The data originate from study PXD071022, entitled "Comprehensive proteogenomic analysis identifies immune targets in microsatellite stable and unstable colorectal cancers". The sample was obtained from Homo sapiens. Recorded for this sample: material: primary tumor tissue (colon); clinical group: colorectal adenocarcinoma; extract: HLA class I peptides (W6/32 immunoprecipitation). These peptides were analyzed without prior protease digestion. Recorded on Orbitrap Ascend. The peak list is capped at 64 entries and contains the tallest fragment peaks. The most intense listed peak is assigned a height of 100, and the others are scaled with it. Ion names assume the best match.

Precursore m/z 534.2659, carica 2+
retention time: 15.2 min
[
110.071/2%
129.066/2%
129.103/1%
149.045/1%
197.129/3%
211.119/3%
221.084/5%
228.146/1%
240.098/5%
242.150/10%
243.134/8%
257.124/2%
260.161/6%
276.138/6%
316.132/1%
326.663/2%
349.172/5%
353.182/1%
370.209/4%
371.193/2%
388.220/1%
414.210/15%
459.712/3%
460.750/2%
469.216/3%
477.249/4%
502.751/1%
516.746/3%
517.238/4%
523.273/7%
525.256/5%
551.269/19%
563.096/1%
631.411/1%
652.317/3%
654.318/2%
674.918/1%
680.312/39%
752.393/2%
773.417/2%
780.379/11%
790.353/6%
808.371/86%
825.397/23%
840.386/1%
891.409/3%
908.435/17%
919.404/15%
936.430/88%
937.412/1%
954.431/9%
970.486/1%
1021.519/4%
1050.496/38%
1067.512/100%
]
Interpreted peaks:
y2+	260.16
y3+	388.22
y5+	654.32
y7+	840.39
b2+	228.15
b4+	414.21
b5+	551.27
b5++	276.14
b6+	680.31
b7+	808.37
b8+	936.43
y2-H2O+	242.15
y2-NH3+	243.13
y3-H2O+	370.21
y3-NH3+	371.19
b2-NH3+	211.12
b7-H2O+	790.35
b8-NH3+	919.40
b8-H2O++	459.71
a5+	523.27
a6+	652.32
a7+	780.38
a8+	908.44
parent-H2O++	525.26
internal QQ	257.12
H immonium	110.07
Peptide: ARADHEQQI
ID confidence: 99%
Modified residues: none
Elemental formula: C43H70N16O16
Calculated monoisotopic mass: 1066.5156 Da
Explained intensity: 61%
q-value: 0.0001
From protein: Mitotic spindle assembly checkpoint protein MAD1 (MAD1L1, Q9Y6D9)
Protein positions: 217-225
Species: Homo sapiens
Precursor neutral mass: 1066.517 Da